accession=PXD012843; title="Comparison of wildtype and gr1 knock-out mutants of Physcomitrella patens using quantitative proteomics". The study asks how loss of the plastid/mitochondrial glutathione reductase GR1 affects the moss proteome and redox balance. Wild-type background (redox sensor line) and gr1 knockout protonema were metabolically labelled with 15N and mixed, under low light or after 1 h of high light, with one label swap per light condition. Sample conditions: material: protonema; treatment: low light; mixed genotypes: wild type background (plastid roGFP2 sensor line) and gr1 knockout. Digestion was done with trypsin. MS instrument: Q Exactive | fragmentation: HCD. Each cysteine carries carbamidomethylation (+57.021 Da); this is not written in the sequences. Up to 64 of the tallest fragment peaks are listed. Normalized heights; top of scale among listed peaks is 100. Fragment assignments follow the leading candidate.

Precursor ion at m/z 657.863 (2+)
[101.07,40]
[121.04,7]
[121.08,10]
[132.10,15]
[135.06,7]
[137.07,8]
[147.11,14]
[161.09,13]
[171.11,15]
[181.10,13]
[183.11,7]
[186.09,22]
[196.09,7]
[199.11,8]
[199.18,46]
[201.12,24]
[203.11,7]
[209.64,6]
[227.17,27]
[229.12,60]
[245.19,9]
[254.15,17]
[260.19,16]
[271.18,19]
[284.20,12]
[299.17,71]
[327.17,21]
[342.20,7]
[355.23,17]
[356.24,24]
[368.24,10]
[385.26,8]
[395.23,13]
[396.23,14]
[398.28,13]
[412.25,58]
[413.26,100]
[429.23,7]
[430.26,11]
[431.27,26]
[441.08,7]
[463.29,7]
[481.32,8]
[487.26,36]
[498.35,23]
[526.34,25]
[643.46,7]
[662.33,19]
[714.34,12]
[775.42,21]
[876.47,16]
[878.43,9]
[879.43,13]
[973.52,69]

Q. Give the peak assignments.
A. y1 147.11; y2 260.19; y6 662.33; y7 775.42; y8 876.47; y9 973.52; y9++ 487.26; b2 229.12; b3 342.20; y4-NH3 429.23; a2 201.12

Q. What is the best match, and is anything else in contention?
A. IDLPTLSEADLK 99%

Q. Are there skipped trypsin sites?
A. None present.

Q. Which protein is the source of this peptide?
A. Pyruvate kinase (LOC112296103, A9T5Z0), residues 199 to 210.

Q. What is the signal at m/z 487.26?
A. Ion y9++ is the peak at m/z 487.26: the last 9 residues (PTLSEADLK), charge 2+.